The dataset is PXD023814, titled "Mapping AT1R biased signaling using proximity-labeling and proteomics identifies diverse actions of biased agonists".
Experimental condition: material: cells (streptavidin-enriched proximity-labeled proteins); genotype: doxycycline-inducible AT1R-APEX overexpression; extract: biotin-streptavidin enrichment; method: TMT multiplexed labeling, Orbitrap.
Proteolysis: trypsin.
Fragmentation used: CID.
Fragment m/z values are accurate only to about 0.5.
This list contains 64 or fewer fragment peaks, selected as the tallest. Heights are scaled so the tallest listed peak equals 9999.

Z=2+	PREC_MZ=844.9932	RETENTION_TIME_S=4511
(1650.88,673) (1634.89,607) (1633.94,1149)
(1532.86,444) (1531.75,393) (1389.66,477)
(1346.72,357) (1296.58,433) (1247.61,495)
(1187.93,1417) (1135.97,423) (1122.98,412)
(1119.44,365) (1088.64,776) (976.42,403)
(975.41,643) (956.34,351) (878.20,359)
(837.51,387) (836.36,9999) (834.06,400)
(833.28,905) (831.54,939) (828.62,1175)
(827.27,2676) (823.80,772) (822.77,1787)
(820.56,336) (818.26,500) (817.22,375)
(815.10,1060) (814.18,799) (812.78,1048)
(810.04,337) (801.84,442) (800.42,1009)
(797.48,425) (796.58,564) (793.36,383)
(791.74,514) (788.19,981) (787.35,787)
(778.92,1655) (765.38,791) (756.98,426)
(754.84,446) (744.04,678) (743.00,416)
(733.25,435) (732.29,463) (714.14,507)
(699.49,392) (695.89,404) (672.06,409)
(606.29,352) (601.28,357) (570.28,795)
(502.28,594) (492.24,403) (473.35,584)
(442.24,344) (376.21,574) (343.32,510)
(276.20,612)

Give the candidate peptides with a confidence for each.
(tmt)-LVQYLEIVPETR
How sure: 0.99

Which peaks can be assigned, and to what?
276.20  y2 +TR
502.28  y4 +PE
601.28  y5 +V
1247.61  y10
1346.72  y11 +V
343.32  b1 +(tmt)-L
442.24  b2 +V
570.28  b3 +Q
975.41  b6 +YLE
1088.64  b7 +I
1187.93  b8 +V
828.62  b5-H2O
836.36  p-H2O^2+
976.42  b6 M+1

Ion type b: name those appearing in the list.
b1, b2, b3, b6, b7 and b8.

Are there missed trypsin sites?
Missed cleavages: none.

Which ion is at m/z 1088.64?
m/z 1088.64 is due to b7, that is, the first 7 residues (LVQYLEI), charge 1+.

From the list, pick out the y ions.
y2, y4, y5, y10 and y11.